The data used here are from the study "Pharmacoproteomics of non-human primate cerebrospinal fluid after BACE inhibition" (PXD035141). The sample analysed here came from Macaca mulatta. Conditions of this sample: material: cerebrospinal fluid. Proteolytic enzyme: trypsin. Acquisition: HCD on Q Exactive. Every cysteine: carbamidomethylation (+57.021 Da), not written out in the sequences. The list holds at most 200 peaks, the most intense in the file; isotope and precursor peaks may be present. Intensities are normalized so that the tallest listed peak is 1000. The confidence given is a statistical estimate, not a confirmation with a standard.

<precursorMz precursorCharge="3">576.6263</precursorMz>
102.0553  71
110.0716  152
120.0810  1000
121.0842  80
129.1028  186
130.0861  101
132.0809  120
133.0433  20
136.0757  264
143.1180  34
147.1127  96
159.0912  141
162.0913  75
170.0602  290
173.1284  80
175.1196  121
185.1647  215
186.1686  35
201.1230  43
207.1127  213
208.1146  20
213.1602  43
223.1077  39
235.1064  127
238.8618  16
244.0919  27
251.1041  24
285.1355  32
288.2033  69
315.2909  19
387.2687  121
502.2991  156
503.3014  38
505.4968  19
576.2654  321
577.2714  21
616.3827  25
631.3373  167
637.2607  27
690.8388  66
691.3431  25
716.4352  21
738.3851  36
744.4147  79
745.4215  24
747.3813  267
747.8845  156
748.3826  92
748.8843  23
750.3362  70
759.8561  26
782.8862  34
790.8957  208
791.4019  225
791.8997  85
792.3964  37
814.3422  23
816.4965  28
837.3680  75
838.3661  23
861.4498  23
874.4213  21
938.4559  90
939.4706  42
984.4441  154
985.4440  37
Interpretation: FSLSRDYDLEDVLR (0.99)
Modified residues: none; Calculated mass: 1726.8526 Da; Precursor error: +2.6 ppm; Backbone bonds with an ion: 9 of 13; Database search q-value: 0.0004; Precursor neutral mass: 1726.857 Da; Residues the ladder does not order: S4-D8
Explained peaks: 120.0810 -> immonium F | 747.3813 -> y12(2+) | 136.0757 -> immonium Y | 791.4019 -> y13(2+) iso1 | 185.1647 -> int. VL-28 | 207.1127 -> a2 | 790.8957 -> y13(2+) | 631.3373 -> y5 | 747.8845 -> y12(2+) iso1 | 502.2991 -> y4 | 984.4441 -> b8 | 235.1064 -> b2 | 387.2687 -> y3 | 175.1196 -> y1 | 748.3826 -> y12(2+) iso2 | 791.8997 -> y13(2+) iso2 | 173.1284 -> int. SL-28 | 121.0842 -> immonium F iso1 | 744.4147 -> y6 | 102.0553 -> immonium E | 288.2033 -> y2 | 690.8388 -> y11(2+) | 201.1230 -> int. SL | 213.1602 -> int. VL | 503.3014 -> y4 iso1 | 985.4440 -> b8 iso1 | 792.3964 -> y13(2+) iso3 | 738.3851 -> y12-18(2+) | 186.1686 -> int. VL-28 iso1 | 691.3431 -> y11(2+) iso1 | 745.4215 -> y6 iso1 | 748.8843 -> y12(2+) iso3 | 208.1146 -> a2 iso1